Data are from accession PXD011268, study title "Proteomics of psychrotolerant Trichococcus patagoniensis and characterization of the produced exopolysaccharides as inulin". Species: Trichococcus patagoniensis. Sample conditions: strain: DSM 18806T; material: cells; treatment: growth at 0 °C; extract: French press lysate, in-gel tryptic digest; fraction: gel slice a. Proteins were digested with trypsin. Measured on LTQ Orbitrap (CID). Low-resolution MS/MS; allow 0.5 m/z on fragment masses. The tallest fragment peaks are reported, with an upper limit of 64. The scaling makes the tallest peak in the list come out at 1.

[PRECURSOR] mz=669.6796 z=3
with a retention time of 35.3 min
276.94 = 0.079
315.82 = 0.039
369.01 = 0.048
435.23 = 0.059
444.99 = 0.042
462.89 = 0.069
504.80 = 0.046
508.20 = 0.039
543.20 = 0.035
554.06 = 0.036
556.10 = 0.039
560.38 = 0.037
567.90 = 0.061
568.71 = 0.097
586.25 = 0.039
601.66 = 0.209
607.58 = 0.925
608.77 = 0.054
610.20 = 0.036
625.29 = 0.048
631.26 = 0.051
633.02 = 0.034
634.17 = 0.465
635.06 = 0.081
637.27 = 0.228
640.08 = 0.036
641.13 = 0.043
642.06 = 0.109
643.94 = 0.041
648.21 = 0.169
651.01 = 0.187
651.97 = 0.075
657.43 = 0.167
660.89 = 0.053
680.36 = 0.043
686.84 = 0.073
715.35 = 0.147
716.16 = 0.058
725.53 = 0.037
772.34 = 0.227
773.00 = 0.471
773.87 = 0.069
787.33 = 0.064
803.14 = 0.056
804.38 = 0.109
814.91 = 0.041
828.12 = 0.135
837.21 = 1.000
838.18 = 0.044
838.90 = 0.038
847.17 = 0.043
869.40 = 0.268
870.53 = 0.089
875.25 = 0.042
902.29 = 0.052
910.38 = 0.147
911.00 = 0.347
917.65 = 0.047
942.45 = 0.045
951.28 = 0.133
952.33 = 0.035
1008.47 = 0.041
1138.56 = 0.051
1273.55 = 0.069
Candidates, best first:
- DAM[+15.9949]EN[+0.9840]GVLAGYPLVDVKAK | very strong
Modified residues: oxidation on M3 and deamidation on N5
Calculated monoisotopic mass: 2006.0030 Da
Mass error: +6.9 ppm
Organism: Trichococcus patagoniensis
Fragment ions: 772.34 [y7]; 869.40 [y8]; 1273.55 [y12]; 637.27 [y12++]; 686.84 [y13++]; 773.00 [y15++]; 837.21 [y16++]; 911.00 [y17++]; 607.58 [y17+++]; 462.89 [b4]; 847.17 [b8]; 543.20 [y5-NH3]; 601.66 [y17-H2O+++]; 715.35 [y14++ or b14-H2O++]; 870.53 [y8 isotope]